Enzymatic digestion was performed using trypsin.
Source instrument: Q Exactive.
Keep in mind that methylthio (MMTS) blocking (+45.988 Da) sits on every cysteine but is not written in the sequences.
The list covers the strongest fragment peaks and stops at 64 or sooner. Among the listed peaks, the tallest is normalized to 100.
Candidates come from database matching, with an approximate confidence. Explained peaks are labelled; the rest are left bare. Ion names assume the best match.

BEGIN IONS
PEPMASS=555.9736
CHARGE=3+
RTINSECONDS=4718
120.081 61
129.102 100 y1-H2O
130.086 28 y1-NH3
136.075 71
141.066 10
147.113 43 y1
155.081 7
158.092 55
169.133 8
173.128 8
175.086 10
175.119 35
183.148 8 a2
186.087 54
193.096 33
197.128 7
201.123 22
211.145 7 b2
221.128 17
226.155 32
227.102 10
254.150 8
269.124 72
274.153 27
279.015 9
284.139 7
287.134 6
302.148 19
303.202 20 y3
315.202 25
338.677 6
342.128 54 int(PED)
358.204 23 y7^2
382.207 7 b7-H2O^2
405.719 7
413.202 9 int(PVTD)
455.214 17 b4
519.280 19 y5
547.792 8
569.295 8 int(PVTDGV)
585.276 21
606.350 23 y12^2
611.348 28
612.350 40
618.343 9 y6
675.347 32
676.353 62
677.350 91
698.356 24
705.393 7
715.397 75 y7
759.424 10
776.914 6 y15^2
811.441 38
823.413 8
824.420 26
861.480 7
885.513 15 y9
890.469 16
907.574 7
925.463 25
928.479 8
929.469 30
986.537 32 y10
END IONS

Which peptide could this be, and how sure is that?
  LPEDPKTGLPVTDGVK	almost certain